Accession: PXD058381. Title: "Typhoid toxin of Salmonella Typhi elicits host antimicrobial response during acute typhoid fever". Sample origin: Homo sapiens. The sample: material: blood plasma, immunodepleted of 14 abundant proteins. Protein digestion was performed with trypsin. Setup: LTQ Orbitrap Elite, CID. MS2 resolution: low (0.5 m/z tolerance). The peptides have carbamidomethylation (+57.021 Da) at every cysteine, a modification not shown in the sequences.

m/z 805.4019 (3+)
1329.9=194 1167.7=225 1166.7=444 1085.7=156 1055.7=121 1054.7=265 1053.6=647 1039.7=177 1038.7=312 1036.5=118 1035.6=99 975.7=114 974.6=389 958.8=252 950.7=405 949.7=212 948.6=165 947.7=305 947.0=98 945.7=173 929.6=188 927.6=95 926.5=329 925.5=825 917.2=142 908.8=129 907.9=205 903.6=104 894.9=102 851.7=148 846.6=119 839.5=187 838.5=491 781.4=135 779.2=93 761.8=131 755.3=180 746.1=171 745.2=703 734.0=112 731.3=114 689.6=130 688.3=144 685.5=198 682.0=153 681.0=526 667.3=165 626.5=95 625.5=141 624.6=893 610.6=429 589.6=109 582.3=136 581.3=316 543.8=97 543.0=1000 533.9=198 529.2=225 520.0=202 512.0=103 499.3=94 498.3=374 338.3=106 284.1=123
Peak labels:
y2 +YR	338.3
y5 +GGE	581.3
y7 +SL	781.4
y8 +G	838.5
y9 +S	925.5
y10 +Q	1053.6
y11 +L	1166.7
y12 +Y	1329.9
y13++ +H	734.0
y17++	958.8
b4	498.3
b7 +QYG	846.6
b8 +T	947.7
b9++ +H	543.0
b10++ +Y	624.6
b11++ +L	681.0
b12++ +Q	745.2
b16++	917.2
b17++ +G	945.7
b19++ +GE	1038.7
y10-H2O	1035.6
y17-H2O++	949.7
b8-H2O	929.6
b15-H2O++	851.7
b4 13C	499.3
y5 13C	582.3
y8 13C	839.5
y9 13C	926.5
b8 13C	948.6
y10 13C	1054.7
y11 13C	1167.7
Best candidate: RLIDQYGTHYLQSGSLGGEYR picked at isotope +1, probability 85%
Mods: none
Elemental formula: C106H161N31O34
Matched intensity: 65%
Organism: Homo sapiens
Residues whose order the peaks leave open: R1-D4, Q5-G7, S15-L16, G18-E19, Y20-R21